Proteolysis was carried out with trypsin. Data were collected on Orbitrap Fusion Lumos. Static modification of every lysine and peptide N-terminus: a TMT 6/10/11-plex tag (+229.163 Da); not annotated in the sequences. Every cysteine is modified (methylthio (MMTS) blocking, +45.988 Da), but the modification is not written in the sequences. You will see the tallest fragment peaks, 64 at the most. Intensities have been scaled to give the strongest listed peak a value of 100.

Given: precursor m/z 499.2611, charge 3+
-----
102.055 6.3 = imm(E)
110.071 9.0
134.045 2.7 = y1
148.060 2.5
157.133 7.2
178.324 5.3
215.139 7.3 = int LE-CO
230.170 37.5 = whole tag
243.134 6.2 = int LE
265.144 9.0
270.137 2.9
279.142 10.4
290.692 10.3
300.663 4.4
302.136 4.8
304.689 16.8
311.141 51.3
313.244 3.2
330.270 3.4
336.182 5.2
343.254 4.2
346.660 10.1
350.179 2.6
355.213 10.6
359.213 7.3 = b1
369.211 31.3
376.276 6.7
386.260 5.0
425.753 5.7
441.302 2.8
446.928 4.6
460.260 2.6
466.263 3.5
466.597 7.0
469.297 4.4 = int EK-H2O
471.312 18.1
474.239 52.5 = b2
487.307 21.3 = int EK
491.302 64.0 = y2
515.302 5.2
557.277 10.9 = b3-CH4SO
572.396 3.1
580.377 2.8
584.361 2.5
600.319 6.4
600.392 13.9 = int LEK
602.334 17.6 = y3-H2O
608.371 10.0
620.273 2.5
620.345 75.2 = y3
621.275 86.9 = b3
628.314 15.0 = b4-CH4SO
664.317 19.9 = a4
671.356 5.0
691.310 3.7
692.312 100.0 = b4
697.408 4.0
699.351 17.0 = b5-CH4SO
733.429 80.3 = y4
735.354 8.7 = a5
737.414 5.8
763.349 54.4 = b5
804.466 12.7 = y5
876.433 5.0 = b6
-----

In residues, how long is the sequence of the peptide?
The peptide is 9 residues long.

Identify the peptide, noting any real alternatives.
EDM(ox)AALEKD (very high)

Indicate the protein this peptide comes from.
Tubulin alpha-1A chain (Tuba1a, P68369), residues 423 to 431; the same sequence is also encoded elsewhere (other genes: 3).

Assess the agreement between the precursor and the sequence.
With a calculated m/z of 499.2620, the error comes to -1.8 ppm.